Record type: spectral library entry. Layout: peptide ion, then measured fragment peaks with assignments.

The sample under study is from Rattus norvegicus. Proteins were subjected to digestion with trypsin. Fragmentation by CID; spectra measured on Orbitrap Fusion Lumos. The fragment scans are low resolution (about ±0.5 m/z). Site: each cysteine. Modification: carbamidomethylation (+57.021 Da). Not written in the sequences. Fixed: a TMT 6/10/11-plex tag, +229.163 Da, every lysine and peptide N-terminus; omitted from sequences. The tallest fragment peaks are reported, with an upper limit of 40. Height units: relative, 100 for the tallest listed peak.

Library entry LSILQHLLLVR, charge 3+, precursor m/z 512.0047
375.9 : 41 (y6++)
399.2 : 22
441.3 : 13
455.3 : 22
457.2 : 12
460.5 : 14
461.4 : 52 (b6++)
462.5 : 14
467.4 : 17
468.3 : 18
469.1 : 19
476.2 : 24
479.1 : 15
484.3 : 31
489.5 : 24
490.5 : 100
494.1 : 96
495.2 : 24
497.9 : 38
500.3 : 51 (y4)
501.3 : 17 (y4 M+1)
502.7 : 50
503.3 : 36
505.8 : 37
506.6 : 13
541.9 : 25
543.2 : 18 (b3)
544.3 : 13
574.3 : 21 (b8++)
576.3 : 18
579.5 : 25
580.2 : 16
608.5 : 13
613.4 : 30 (y5)
617.2 : 16
618.1 : 14
656.5 : 16
669.4 : 13
750.5 : 20 (y6)
784.4 : 32 (b5)
Confidence: 0.98

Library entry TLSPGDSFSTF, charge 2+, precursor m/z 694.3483
267.1 : 3 (y2)
354.1 : 4 (y3)
376.3 : 3
444.2 : 11 (b2)
501.2 : 2 (y4)
508.7 : 8
517.8 : 12
531.3 : 33 (b3)
532.0 : 1
552.3 : 7
561.3 : 4
580.7 : 1
588.2 : 4 (y5)
588.9 : 2
593.8 : 6
602.8 : 85
603.5 : 3
611.8 : 5
628.8 : 2
650.5 : 2
667.3 : 2 (b5-H2O)
676.3 : 100
677.3 : 4
685.3 : 24
686.2 : 1
761.0 : 2
788.4 : 4
797.3 : 2
800.4 : 6 (b6)
839.4 : 1 (y8-H2O)
854.0 : 3
857.3 : 32 (y8)
858.2 : 2 (y8 M+1)
886.4 : 1
887.5 : 5 (b7)
944.4 : 8 (y9)
1034.6 : 18 (b8)
1035.6 : 1 (b8 M+1)
1103.6 : 3 (b9-H2O)
1121.6 : 12 (b9)
Confidence: 0.99